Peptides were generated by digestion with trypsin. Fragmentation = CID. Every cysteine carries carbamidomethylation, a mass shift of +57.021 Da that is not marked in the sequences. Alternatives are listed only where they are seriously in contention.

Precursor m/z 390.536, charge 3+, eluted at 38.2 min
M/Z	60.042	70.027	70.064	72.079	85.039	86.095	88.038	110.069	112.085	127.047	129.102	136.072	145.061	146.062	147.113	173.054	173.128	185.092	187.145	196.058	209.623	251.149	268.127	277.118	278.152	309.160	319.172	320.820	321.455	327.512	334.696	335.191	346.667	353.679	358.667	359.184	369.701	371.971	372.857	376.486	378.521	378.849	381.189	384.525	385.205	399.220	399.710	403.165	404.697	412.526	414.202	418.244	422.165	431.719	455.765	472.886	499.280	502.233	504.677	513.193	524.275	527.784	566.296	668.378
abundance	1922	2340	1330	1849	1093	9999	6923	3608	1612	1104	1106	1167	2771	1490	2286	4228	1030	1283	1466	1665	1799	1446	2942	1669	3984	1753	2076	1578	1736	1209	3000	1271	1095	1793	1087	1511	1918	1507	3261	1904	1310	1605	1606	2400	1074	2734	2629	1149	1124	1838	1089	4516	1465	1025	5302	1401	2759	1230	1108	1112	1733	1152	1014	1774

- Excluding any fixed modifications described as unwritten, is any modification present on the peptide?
  No, none to report.

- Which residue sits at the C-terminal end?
  Residue: arginine (R).

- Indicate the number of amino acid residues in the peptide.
  11 residues.

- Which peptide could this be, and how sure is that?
  1. DGSLELHVGSR	99%

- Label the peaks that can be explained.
  - 319.172: y3+
- 418.244: y4+
- 209.623: y4++
- 278.152: y5++
- 668.378: y6+
- 334.696: y6++
- 399.220: y7++
- 455.765: y8++
- 499.280: y9++
- 527.784: y10++
- 173.054: b2+
- 145.061: a2+
- 384.525: precursor-H2O+++
- 251.149: int LH
- 381.189: int HVGS
- 72.079: Imm-V
- 86.095: Imm-L/I
- 110.069: Imm-H
- 112.085: Imm-R-NH3

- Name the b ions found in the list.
  b2.